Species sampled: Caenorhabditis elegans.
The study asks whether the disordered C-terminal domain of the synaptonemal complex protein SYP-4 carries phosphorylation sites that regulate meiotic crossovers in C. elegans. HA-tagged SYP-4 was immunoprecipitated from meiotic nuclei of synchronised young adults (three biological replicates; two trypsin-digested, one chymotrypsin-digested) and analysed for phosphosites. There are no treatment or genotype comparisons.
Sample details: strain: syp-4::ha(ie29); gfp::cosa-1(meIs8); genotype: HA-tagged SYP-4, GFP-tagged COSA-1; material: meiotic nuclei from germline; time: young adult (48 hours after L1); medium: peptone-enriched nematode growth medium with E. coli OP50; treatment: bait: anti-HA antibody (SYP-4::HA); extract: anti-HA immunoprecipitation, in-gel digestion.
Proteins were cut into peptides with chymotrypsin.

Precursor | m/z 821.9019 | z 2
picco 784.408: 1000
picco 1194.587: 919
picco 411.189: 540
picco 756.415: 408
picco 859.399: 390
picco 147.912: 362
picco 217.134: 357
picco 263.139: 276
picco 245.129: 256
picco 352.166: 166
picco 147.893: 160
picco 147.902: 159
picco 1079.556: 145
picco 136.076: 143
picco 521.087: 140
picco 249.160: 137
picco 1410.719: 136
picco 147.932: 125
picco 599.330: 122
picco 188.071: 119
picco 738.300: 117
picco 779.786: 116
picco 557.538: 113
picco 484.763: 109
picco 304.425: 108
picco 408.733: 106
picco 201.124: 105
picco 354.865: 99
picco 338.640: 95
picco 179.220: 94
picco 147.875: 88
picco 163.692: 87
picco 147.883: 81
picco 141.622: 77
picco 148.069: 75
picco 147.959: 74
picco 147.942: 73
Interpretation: RSQVQANPPTDPFW (90%)
Mods: none
Formula: C74H107N21O22
Calculated mass: 1641.7900 Da
Precursor mass error: -0.4 ppm
Share of listed intensity explained: 48%
Backbone bonds with an ion: 5 of 13
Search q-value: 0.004
From protein: Putative phospholipase B-like 3 (Y54F10AM.8, Q9BL07)
Precursor neutral mass: 1641.789 Da
Peak assignments: 352.166 is y2; 411.189 is PPTD internal; 599.330 is b5; 756.415 is a7; 784.408 is b7; 859.399 is y7; 1079.556 is b10; 1194.587 is b11